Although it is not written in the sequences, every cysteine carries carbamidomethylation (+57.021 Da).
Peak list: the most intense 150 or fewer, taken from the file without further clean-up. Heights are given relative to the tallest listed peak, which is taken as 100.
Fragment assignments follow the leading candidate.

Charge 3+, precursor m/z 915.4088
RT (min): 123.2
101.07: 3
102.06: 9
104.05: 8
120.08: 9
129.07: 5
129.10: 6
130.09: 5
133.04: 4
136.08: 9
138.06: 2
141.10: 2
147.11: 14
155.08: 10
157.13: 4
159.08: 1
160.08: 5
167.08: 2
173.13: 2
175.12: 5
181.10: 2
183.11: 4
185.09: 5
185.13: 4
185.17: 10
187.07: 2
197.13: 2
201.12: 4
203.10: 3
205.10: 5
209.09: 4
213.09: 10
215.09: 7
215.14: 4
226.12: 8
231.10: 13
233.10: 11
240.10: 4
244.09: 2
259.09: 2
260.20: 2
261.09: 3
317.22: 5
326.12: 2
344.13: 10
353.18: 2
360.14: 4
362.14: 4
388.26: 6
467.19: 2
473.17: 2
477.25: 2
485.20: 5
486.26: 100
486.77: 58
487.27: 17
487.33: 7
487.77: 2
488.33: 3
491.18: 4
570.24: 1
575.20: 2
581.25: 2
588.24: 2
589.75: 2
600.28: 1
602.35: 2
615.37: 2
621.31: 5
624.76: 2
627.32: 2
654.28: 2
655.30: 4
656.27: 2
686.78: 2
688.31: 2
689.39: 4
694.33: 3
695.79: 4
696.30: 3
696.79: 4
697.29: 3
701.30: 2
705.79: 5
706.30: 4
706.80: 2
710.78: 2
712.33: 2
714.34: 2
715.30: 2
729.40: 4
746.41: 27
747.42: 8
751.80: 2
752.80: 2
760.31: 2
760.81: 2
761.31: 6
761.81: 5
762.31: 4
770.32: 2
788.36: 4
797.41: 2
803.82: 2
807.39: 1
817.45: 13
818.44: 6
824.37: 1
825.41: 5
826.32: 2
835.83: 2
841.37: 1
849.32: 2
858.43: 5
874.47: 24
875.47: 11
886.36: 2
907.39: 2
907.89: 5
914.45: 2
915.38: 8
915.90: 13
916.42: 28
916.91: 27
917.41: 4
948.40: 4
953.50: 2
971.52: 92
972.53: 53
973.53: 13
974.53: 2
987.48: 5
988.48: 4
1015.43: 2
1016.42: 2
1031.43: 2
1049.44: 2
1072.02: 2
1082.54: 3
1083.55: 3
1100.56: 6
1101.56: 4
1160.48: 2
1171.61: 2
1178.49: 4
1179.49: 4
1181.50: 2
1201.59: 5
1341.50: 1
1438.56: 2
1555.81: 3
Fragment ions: y1+ +K (147.11); y2+ +I (260.20); y3+ +G (317.22); y4+ +A (388.26); y5+ +V (487.33); y6+ +D (602.35); y7+ +S (689.39); y8+ +G (746.41); y9+ +A (817.45); y10+ +G (874.47); y11+ +P (971.52); y11++ (486.26); y12+ +E (1100.56); y1-H2O+ (129.10); y1-NH3+ (130.09); y11-H2O++ (477.25); GA-CO internal (101.07); GA internal (129.07); PG internal (155.08); VT-CO internal (173.13); VT-H2O internal (183.11); VT internal (201.12); TE-CO internal (203.10); TE-H2O internal (213.09); PGA internal (226.12); TE internal (231.10); EE internal (259.09); TEE internal (360.14); PGAGSD internal (485.20); immonium E (102.06); immonium M (104.05); immonium C(cam) (133.04); immonium Y (136.08); y11++ isotope (486.77); y11++ 2nd isotope (487.27); y11++ 3rd isotope (487.77); y5+ isotope (488.33); y10+ isotope (875.47); y11+ isotope (972.53); y11+ 2nd isotope (973.53); y11+ 3rd isotope (974.53)
Top hit: [Acetyl]-MTEEPLM[Oxidation]CAYCVTEPGAGSDVAGIK, probability 60% or [Acetyl]-M[Oxidation]TEEPLMCAYCVTEPGAGSDVAGIK, probability 35%
Positional isomers that this scan does not fully resolve.
Protein match: Medium-chain specific acyl-CoA dehydrogenase, mitochondrial (ACADM, P11310)

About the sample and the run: Sample: Homo sapiens. Experimental condition: method: Q Exactive, LC-MS/MS. Cleavage enzyme: trypsin. The fragments were produced by HCD.